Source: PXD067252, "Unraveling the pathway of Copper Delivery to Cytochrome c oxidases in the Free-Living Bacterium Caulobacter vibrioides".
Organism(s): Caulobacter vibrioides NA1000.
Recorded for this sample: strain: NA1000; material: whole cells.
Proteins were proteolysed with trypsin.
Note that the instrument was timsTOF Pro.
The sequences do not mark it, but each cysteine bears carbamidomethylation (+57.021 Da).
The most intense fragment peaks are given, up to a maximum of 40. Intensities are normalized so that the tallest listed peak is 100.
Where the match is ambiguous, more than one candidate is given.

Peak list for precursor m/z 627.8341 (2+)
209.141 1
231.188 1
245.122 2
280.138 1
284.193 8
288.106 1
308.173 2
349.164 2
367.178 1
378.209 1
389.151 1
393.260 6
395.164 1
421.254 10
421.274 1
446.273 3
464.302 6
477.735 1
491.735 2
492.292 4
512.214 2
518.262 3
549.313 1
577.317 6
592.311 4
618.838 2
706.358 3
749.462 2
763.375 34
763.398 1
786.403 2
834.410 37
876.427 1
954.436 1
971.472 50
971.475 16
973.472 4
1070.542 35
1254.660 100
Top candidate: AIVHAGEMALSR (very high, 99%)
Mods: none; Mass error: -1.1 ppm; Explained intensity: 87%; Backbone bonds with an ion: 8 of 11; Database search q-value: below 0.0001; Neutral mass: 1253.654 Da; Order not fixed by the main ion series: A9-R12
Identified fragments: 446.27 = y4, 577.32 = y5, 706.36 = y6, 763.38 = y7, 834.41 = y8, 971.47 = y9, 1070.54 = y10, 592.31 = y11^2, 284.19 = b3, 421.25 = b4, 492.29 = b5, 549.31 = b6, 245.12 = y2-17, 954.44 = y9-17, 477.74 = y9-17^2, 393.26 = a4, 618.84 = precursor-18^2, 1254.66 = precursor, 308.17 = VHA internal, 389.15 = AGEM internal, 395.16 = HAGE internal